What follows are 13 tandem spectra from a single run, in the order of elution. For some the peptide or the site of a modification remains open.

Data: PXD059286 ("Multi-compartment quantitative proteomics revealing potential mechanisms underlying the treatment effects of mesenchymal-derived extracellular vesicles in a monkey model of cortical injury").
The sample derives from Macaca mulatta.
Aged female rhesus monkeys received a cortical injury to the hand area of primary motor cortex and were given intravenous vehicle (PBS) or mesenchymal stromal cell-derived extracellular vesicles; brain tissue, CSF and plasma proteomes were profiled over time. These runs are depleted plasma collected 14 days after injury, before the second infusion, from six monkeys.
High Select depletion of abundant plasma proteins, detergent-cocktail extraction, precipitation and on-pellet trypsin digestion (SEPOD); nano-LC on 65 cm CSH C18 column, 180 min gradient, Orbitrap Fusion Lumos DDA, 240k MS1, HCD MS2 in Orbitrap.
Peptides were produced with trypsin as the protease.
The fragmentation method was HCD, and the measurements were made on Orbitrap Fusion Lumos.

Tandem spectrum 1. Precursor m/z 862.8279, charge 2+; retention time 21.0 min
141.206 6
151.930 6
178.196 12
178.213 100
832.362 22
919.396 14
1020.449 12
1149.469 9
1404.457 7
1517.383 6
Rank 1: DGDQC(cam)ETSPC(cam)QNEGK (90%)
Share of listed intensity explained: 29%
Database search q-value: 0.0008
Observed mass: 1723.641 Da
Peak identities: 832.362 = y7, 919.396 = y8, 1020.449 = y9, 1149.469 = y10

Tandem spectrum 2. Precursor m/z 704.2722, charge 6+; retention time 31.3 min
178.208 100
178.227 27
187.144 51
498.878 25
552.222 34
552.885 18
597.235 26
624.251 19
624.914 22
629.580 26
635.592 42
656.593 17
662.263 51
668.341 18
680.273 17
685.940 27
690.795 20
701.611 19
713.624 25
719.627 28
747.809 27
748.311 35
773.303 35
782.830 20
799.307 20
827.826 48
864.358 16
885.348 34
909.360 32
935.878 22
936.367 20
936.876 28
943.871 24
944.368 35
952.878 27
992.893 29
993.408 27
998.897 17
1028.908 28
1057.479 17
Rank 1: TLDHDRC(cam)DQHTDC(cam)YSC(cam)TANTNDC(cam)HWC(cam)NDHC(cam)VPR (90%)
Share of listed intensity explained: 54%
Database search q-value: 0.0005
Observed mass: 4219.590 Da
Peak identities: 668.341 = y5, 690.795 = y10^2, 885.348 = y13^2, 935.878 = y14^2, 624.251 = y14^3, 992.893 = y15^2, 662.263 = y15^3, 685.940 = y16^3, 719.627 = y17^3, 747.809 = b12^2, 498.878 = b12^3, 827.826 = b13^2, 552.222 = b13^3, 909.360 = b14^2, 952.878 = b15^2, 635.592 = b15^3, 943.871 = b15-18^2, 944.368 = b15-17^2, 187.144 = a2, 748.311 = b12^2 isotope

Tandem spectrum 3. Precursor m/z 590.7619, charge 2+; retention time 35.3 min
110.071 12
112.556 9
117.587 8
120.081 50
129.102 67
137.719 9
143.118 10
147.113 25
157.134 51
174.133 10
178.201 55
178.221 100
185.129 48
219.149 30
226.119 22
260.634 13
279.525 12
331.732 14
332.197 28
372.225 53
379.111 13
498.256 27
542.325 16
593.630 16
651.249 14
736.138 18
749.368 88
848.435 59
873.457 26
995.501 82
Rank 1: M(ox)C(cam)AMEGLPQK (90%)
Share of listed intensity explained: 20%
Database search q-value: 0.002
Observed mass: 1179.509 Da
Peak identities: 147.113 = y1, 372.225 = y3, 542.325 = y5, 873.457 = y8, 379.111 = b3, 129.102 = y1-18

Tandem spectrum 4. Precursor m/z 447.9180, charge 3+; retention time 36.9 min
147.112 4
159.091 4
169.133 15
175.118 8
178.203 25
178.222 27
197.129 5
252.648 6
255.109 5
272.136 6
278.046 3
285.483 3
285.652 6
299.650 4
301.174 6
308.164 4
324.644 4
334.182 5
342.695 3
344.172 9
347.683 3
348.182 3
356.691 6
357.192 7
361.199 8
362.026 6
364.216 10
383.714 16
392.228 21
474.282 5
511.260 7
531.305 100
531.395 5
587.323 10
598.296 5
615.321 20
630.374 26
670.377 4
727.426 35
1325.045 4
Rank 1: DRKSQPVGLWR (99%)
Share of listed intensity explained: 66%
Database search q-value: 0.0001
Source protein: Zinc-alpha-2-glycoprotein (AZGP1, F6YWS9)
Observed mass: 1340.732 Da
Peak identities: 175.118 = y1, 361.199 = y2, 474.282 = y3, 531.305 = y4, 630.374 = y5, 727.426 = y6, 364.216 = y6^2, 272.136 = b2, 615.321 = b5, 308.164 = b5^2, 356.691 = b6^2, 344.172 = y2-17, 255.109 = b2-17, 598.296 = b5-17, 299.650 = b5-17^2, 347.683 = b6-18^2, 348.182 = b6-17^2, 587.323 = a5, 169.133 = int. PV-28, 197.129 = int. PV, 357.192 = int. GLW, 159.091 = immonium W

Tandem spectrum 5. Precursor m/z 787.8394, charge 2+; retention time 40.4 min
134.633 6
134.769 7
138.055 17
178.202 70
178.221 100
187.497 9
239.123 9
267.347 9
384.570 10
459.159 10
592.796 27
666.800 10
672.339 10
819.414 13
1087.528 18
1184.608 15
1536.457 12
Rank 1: DC(cam)DPPGNPAHGYFK (60%); other (40%)
Observed mass: 1573.664 Da
Peak identities: 819.414 = y7, 1087.528 = y10, 1184.608 = y11, 592.796 = y11^2

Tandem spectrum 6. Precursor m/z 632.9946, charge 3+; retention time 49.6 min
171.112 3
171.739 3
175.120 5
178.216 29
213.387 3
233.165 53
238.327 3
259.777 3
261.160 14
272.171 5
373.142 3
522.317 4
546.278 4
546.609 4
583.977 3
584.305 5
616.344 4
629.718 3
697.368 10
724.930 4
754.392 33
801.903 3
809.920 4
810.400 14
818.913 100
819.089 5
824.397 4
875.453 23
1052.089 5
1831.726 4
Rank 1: FLENENSRSANLHLPR (90%)
Share of listed intensity explained: 76%
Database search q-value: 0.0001
Observed mass: 1895.962 Da
Peak identities: 175.120 = y1, 272.171 = y2, 522.317 = y4, 697.368 = y12^2, 754.392 = y13^2, 818.913 = y14^2, 546.278 = y14^3, 875.453 = y15^2, 583.977 = y15^3, 261.160 = b2, 810.400 = y14-17^2, 233.165 = a2, 546.609 = y14^3 isotope

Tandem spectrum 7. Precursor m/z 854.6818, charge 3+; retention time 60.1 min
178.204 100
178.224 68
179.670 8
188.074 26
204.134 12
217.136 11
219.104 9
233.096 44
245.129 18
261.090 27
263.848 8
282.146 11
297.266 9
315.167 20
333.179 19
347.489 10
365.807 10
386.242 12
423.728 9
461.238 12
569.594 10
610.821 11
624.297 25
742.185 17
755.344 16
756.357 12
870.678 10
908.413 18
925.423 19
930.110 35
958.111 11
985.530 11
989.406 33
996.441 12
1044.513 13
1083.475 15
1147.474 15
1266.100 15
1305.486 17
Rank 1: MEPFYKADGESC(cam)SASM(ox)MYQEGK (80%); MEPFYKADGESC(cam)SASMM(ox)YQEGK (10%)
The doubt is over which residue is modified.
Observed mass: 2561.024 Da
Peak identities (top candidate): 204.134 = y2, 333.179 = y3, 461.238 = y4, 624.297 = y5, 755.344 = y6, 989.406 = y8, 1147.474 = y10, 261.090 = b2, 315.167 = y3-18, 996.441 = y9-64, 1083.475 = y10-64, 233.096 = a2

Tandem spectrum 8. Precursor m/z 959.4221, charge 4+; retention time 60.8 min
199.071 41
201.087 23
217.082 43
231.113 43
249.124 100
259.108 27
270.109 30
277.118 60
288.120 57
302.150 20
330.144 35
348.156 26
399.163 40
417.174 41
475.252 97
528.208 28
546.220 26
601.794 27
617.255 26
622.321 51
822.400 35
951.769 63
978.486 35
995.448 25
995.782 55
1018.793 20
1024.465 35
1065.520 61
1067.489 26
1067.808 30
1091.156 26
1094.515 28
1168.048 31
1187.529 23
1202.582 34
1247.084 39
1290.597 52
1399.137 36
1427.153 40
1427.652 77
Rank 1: EFASEAESMGSESGTFTNTKETSSHHSGVAEFPSSGK (90%)
Share of listed intensity explained: 85%
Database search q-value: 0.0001
Observed mass: 3833.659 Da
Peak identities: 475.252 = y5, 622.321 = y6, 822.400 = y8, 978.486 = y10, 1065.520 = y11, 1202.582 = y12, 601.794 = y12^2, 1094.515 = y21^2, 1168.048 = y22^2, 1247.084 = y24^2, 1290.597 = y25^2, 1427.153 = y28^2, 951.769 = y28^3, 995.448 = y29^3, 1024.465 = y30^3, 1067.489 = y31^3, 1091.156 = y32^3, 277.118 = b2, 348.156 = b3, 259.108 = b2-18, 330.144 = b3-18, 417.174 = b4-18, 546.220 = b5-18, 617.255 = b6-18, 249.124 = a2, 199.071 = int. SE-18, 201.087 = int. EA, 217.082 = int. SE, 270.109 = int. ASE-18, 288.120 = int. ASE, 995.782 = y29^3 isotope, 1427.652 = y28^2 isotope

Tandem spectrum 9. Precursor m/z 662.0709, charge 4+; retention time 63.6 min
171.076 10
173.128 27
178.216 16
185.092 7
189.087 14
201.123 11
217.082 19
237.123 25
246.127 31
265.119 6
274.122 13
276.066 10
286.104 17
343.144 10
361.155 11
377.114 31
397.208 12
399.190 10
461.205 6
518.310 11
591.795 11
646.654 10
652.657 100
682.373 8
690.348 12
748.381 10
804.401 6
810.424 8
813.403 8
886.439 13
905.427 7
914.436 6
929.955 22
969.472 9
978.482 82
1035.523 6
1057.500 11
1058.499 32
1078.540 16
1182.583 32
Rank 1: TDC(cam)LSLPSFENAKPMGEKKDSYK (90%)
Share of listed intensity explained: 72%
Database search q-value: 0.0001
Observed mass: 2644.254 Da
Peak identities: 397.208 = y3, 1182.583 = y10, 591.795 = y10^2, 748.381 = y13^2, 886.439 = y15^2, 929.955 = y16^2, 978.482 = y17^2, 652.657 = y17^3, 690.348 = y18^3, 1078.540 = y19^2, 217.082 = b2, 377.114 = b3, 969.472 = y17-18^2, 189.087 = a2, 173.128 = int. LS-28, 185.092 = int. PS, 201.123 = int. LS, 246.127 = int. C(cam)L-28, 274.122 = int. C(cam)L, 276.066 = int. DC(cam), 343.144 = int. C(cam)LS-18, 361.155 = int. C(cam)LS, 461.205 = int. PSFE

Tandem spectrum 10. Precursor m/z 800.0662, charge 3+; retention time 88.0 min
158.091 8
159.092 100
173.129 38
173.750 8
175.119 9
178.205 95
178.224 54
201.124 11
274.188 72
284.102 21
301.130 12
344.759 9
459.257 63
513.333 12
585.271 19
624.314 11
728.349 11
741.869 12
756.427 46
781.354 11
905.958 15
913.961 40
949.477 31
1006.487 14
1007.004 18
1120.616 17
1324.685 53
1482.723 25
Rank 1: SLWNAGTSVTC(cam)TLNHPSLPSQK (90%)
Share of listed intensity explained: 49%
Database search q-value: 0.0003
Observed mass: 2397.177 Da
Peak identities: 459.257 = y4, 756.427 = y7, 1120.616 = y10, 1482.723 = y13, 741.869 = y13^2, 913.961 = y17^2, 949.477 = y18^2, 1006.487 = y19^2, 201.124 = b2, 173.129 = a2, 301.130 = int. WN, 159.092 = immonium W

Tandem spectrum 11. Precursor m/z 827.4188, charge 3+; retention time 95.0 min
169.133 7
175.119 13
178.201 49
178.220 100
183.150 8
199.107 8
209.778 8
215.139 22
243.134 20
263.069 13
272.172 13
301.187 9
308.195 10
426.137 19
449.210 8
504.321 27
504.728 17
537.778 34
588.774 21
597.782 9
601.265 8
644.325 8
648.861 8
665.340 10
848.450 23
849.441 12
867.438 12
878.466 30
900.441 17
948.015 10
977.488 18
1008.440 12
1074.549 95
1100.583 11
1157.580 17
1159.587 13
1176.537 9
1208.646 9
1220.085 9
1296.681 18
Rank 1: M(ox)DYPKQTQVSVLPEGGETPLFK (90%)
Share of listed intensity explained: 41%
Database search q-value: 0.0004
Observed mass: 2479.235 Da
Peak identities: 504.321 = y4, 848.450 = y8, 977.488 = y9, 1074.549 = y10, 537.778 = y10^2, 263.069 = b2, 426.137 = b3, 1008.440 = b8, 504.728 = b8^2, 597.782 = b10^2, 1100.583 = y20-18^2, 1176.537 = b10-18, 588.774 = b10-18^2, 199.107 = int. TP

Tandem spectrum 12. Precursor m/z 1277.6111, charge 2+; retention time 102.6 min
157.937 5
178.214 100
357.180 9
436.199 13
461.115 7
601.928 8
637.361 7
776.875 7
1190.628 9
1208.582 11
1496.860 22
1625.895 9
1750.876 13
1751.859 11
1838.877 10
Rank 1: DIQMTQSPSSLSASVGDTVTITC(cam)R (60%); other (40%)
Observed mass: 2553.208 Da
Peak identities: 436.199 = y3, 1208.582 = y11, 1750.876 = y17, 357.180 = b3

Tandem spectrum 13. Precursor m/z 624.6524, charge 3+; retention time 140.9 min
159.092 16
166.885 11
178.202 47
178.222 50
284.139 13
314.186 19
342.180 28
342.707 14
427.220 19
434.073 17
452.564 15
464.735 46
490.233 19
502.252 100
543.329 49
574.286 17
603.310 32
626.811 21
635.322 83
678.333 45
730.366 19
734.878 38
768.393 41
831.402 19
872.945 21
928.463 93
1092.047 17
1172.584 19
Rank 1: ADVGFLPPFPTLDPEEK (90%)
Share of listed intensity explained: 54%
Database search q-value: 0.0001
Observed mass: 1870.935 Da
Peak identities: 502.252 = y4, 730.366 = y6, 831.402 = y7, 928.463 = y8, 464.735 = y8^2, 1172.584 = y10, 635.322 = y11^2, 490.233 = b5, 603.310 = b6, 626.811 = y11-17^2, 342.180 = int. PPF, 427.220 = int. PTLD